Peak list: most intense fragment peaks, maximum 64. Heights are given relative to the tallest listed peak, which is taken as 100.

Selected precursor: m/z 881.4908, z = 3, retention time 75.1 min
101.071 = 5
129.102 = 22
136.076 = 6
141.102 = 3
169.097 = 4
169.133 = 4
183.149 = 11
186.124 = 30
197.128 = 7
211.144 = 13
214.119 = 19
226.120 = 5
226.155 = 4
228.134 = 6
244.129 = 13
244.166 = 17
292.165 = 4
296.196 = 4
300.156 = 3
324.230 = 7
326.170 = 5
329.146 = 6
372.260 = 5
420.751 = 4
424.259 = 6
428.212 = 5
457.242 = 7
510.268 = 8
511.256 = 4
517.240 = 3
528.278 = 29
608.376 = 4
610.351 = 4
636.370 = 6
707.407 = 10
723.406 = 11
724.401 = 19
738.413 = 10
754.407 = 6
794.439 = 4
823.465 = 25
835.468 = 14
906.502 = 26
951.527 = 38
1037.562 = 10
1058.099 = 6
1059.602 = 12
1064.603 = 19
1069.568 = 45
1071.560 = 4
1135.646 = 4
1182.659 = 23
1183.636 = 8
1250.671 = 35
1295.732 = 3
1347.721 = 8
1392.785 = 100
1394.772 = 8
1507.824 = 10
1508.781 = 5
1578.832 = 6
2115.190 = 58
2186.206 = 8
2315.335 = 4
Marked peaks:
101.07: Imm-Q
129.10: y1-H2O
136.08: Imm-Y
141.10: int(AP-CO)
169.10: int(AP)
169.13: int(PV-CO)
183.15: int(PL-CO)
186.12: a2
197.13: int(PV)
211.14: int(PL)
214.12: b2
226.16: y2-H2O
228.13: int(VQ)
244.13: int(DK)
244.17: y2
292.17: int(YK)
296.20: int(PVV)
300.16: int(LAD)
324.23: int(PLL)
326.17: int(DPL)
329.15: b3
372.26: y3
424.26: int(PVVQ)
428.21: int(QLAD)
457.24: b4
510.27: b5-H2O
511.26: b5-NH3
528.28: b5
608.38: int(PVVQLA)
636.37: y5
707.41: y6
724.40: b7
754.41: y13^2
823.47: b8
835.47: y7
906.50: y8
951.53: b9
1058.10: y19^2
1064.60: b10
1069.57: y9
1135.65: b11
1182.66: y10
1250.67: b12
1295.73: y11
1347.72: b13
1392.79: y12
1507.82: y13
1578.83: y14
2115.19: y19
2186.21: y20
Best hit: NVDKAPVVQLADPLLYAQATYKPK
Match confidence: near certain
Chemical formula: C122H196N30O35 | Intensity explained: 89% | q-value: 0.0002 | Protein match: Cytosol aminopeptidase (loopin-1, Q7K2S9) | Protein's organism: Drosophila melanogaster | Precursor neutral mass: 2641.451 Da

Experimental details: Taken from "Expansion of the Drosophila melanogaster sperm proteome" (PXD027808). Source organism: Drosophila melanogaster. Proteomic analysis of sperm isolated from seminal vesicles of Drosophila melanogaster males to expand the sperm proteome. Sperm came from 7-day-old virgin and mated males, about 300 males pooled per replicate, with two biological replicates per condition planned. The sample: strain: w1118; material: sperm from seminal vesicles; time: 7 days old; medium: cornmeal medium. The digestion used trypsin. For these measurements the instrument was Q Exactive.